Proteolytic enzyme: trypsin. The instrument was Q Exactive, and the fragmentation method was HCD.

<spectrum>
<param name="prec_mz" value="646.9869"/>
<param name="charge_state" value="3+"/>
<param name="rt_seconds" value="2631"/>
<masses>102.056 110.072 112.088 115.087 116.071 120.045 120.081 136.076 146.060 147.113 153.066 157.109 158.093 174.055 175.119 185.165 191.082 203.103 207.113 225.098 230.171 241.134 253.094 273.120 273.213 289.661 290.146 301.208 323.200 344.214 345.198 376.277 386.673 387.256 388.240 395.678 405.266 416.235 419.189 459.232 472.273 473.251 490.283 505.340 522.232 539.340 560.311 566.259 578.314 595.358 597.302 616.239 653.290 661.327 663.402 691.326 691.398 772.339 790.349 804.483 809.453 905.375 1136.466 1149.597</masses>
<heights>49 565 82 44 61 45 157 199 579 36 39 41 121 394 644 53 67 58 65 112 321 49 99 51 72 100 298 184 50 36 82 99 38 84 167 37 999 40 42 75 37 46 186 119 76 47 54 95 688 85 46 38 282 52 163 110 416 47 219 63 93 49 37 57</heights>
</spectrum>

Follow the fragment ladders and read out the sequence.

Precursor m/z = 646.9869, charge = 3+, neutral mass = 1937.939 Da.

y series, read from the C-terminus, starting from water plus a proton (19.018):
y1 175.119: +156.101 = R
y2 290.146: +115.027 = D
y3 419.189: +129.043 = E
y4 566.259: +147.070 = F
y5 653.290: +87.031 = S
y6 790.349: +137.059 = H
y7 905.375: +115.026 = D
Difference between MH+ and the last y ion: 1033.57 = a gap (residues unknown)

For the b series, read from the N-terminus and start from a proton (1.007):
b1 301.208: +300.201 = A with the terminal +229.16
b2 388.240: +87.032 = S
b3 578.314: +190.074 = W(+3.99)
b4 691.398: +113.084 = L/I
b5 804.483: +113.085 = L/I
b 1149.597: +345.114 = a gap (residues unknown)

Between the cleavages of b 804.483 and y 905.375, by the precursor mass: 230.10 = a gap (could be E + T, or M + V, in either order)

Together the steps give [TMT6plex]-ASW[Trp->Kynurenin]LL<gap 230.10>DHSFEDR, with each open stretch written as its mass. Mass does not tell L from I, so L stands for either.

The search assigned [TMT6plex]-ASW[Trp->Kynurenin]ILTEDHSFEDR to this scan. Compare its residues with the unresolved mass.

230.10 Da is TE, whose residues add up to 230.090.
The whole peptide comes to 1937.932 Da, against 1937.939 measured.

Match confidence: strong
Ion assignments: 102.056 imm. E; 110.072 imm. H; 112.088 imm. R-NH3; 120.081 imm. F; 157.109 y1-H2O; 158.093 y1-NH3; 175.119 y1; 225.098 int(HS); 230.171 tag ion; 253.094 int(DH); 273.120 y2-NH3; 273.213 a1; 290.146 y2; 301.208 b1; 386.673 y6-H2O^2+; 388.240 b2; 395.678 y6^2+; 419.189 y3; 566.259 y4; 578.314 b3; 653.290 y5; 663.402 a4; 691.398 b4; 772.339 y6-H2O; 790.349 y6; 804.483 b5; 905.375 y7; 1149.597 b8